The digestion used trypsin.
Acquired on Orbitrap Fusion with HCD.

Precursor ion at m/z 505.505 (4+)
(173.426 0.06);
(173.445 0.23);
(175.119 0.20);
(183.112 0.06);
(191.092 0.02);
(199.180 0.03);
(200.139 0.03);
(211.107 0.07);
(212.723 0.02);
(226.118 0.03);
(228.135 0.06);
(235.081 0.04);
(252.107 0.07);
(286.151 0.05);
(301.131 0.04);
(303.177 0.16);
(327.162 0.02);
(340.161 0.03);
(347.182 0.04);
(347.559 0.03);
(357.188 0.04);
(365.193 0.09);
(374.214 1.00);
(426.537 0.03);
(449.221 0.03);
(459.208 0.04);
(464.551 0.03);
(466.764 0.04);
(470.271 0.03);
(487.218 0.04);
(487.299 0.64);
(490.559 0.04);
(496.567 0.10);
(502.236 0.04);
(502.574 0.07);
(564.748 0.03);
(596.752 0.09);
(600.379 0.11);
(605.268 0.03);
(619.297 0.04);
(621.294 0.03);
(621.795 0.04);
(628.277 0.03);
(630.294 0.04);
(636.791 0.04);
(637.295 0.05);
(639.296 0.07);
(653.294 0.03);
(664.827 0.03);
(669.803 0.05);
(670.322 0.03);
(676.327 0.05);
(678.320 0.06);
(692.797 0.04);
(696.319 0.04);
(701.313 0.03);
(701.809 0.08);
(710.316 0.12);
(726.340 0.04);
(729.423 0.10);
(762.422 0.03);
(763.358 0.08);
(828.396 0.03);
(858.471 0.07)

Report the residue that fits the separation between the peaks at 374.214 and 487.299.
That is a gap of 113.085, so it matches leucine or isoleucine (L/I) (residue mass 113.084).

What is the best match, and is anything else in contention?
LNHYKDM[Oxidation]DKEEIIAQR [almost certain]

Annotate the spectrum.
y(3) 374.214
y(4) 487.299
y(1) 175.119
y(2) 303.177
b(11)²⁺ 710.316
y(5) 600.379
y(6) 729.423
b(3) 365.193
b(11)-NH3²⁺ 701.809
NH internal 252.107
y(7) 858.471
b(2)-NH3 211.107
b(2) 228.135
y(2)-NH3 286.151
b(10)-H2O²⁺ 13C 637.295
b(10)-H2O²⁺ 636.791
HY internal 301.131
y(3)-NH3 357.188
b(3)-H2O 347.182
y(4)-NH3 470.271
a(2) 200.139
b(11)-H2O²⁺ 701.313

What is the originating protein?
Acetyl-coenzyme A carboxylase carboxyl transferase subunit alpha (accA, Q187P7), residues 288 to 303.

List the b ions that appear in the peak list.
b2, b3 and b11.